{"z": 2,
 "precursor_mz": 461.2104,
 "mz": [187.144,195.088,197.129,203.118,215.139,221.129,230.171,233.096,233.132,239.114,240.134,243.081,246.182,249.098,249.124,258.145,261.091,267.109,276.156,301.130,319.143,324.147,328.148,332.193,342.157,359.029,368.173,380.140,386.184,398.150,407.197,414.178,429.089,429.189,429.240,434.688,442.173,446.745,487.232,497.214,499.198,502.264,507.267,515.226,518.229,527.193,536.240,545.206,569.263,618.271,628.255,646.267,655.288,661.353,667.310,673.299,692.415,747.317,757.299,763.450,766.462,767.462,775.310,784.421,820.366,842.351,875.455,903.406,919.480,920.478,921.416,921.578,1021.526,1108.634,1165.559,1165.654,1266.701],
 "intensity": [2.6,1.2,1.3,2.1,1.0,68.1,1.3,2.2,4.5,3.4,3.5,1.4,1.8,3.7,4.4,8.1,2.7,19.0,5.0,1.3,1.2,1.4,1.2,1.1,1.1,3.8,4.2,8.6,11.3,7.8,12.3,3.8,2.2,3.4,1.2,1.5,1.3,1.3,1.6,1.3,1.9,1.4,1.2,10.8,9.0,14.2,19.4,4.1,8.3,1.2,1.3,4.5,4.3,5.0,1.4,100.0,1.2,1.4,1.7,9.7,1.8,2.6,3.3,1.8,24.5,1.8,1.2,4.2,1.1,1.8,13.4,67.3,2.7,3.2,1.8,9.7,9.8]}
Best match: TFHEMEK [99%]
Molecular formula: C40H60N10O13S
Theoretical neutral mass: 920.4062 Da
Precursor error: +0.0 ppm
Explained intensity: 67%
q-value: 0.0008
From protein: Acetyl-CoA carboxylase (ACC1, Q00955)
Termini: one end was not made by the enzyme
Explained peaks: 673.299 is y5; 221.129 is a2; 820.366 is y6; 536.240 is y4; 267.109 is int HE; 527.193 is int HEME; 921.416 is precursor; 407.197 is y3; 386.184 is b3; 515.226 is b4; 518.229 is y4-H2O; 380.140 is int HEM-H2O; 258.145 is y2-H2O; 398.150 is int HEM; 276.156 is y2; 646.267 is b5; 249.124 is b2; 655.288 is y5-H2O; 368.173 is b3-H2O; 414.178 is int FHE; 249.098 is int HE-H2O; 239.114 is int HE-CO; 775.310 is b6; 261.091 is int EM; 233.096 is int EM-CO; 757.299 is b6-H2O; 487.232 is a4; 747.317 is a6; 243.081 is int EM-H2O; 497.214 is b4-H2O; 628.255 is b5-H2O; 328.148 is y5-H2O²⁺; 618.271 is a5

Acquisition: Sample organism: Saccharomyces cerevisiae. Strep-Tactin affinity pull-down eluates reduced (TCEP), alkylated (IAA), S-trap tryptic digestion, OASIS desalting; nano-LC C18 (50 cm) 90 min gradient, data-dependent HCD on Orbitrap Fusion Lumos. Sample conditions: material: affinity pull-down eluate. Digestion enzyme: trypsin. Data acquired on Orbitrap Fusion Lumos. These are deconvoluted peaks, so an ion of higher charge, the precursor included, can appear at its 1+ m/z.